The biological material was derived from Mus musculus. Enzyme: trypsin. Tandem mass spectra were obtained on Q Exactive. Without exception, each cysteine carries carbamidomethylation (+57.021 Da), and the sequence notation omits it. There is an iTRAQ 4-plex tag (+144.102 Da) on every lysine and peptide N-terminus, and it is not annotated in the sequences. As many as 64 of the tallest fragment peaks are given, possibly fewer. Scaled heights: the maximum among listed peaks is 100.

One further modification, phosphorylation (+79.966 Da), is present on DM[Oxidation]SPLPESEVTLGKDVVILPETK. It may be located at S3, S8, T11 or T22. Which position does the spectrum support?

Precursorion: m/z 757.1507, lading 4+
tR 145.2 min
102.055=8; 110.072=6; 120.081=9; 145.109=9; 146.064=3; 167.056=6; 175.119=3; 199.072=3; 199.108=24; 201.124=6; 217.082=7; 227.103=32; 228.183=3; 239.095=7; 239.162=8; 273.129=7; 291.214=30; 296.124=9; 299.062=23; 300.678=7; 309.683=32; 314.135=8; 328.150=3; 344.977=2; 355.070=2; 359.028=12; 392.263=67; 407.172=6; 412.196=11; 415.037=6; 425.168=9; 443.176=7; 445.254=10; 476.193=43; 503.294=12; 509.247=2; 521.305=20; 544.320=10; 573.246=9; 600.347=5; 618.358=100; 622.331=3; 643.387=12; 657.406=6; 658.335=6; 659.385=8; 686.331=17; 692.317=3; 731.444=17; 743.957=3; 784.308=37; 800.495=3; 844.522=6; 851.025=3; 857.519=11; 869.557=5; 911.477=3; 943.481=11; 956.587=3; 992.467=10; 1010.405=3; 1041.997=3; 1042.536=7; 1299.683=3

The modification sits at S3, so the peptide is DM[Oxidation]S[Phospho]PLPESEVTLGKDVVILPETK. The evidence from b5 at 784.308 and b7 at 1010.405 fits S3 and not S8. Localization to S3 is in line with b5 at 784.308, y13^2 at 851.025 and b7 at 1010.405; localization to T11 is not. The fragment evidence, y2 at 392.263, y4 at 618.358 and b5 at 784.308, agrees with S3 but not with T22.

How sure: confident, 99%
Interpreted peaks: y1 (291.214); y2 (392.263); y3 (521.305); y4 (618.358); y4^2 (309.683); y5 (731.444); y6 (844.522); y11^2 (743.957); y12^2 (800.495); y13^2 (851.025); b2 (407.172); b5 (784.308); b7 (1010.405); b15^2 (992.467); b16^2 (1041.997); y3-H2O (503.294); y4-H2O (600.347); y4-H2O^2 (300.678); b3-H3PO4 (476.193); b4-H3PO4 (573.246); b5-H3PO4 (686.331); b15-H3PO4^2 (943.481); b17-H3PO4^2 (1042.536); int ES-H2O (199.072); int PE-CO (199.108); int VT (201.124); int ES (217.082); int PE (227.103); int PES-H2O (296.124); int PES (314.135); int PET (328.150); int PESE (443.176); int GKD (445.254); int GKDV (544.320); imm E (102.055); cleaved tag (145.109)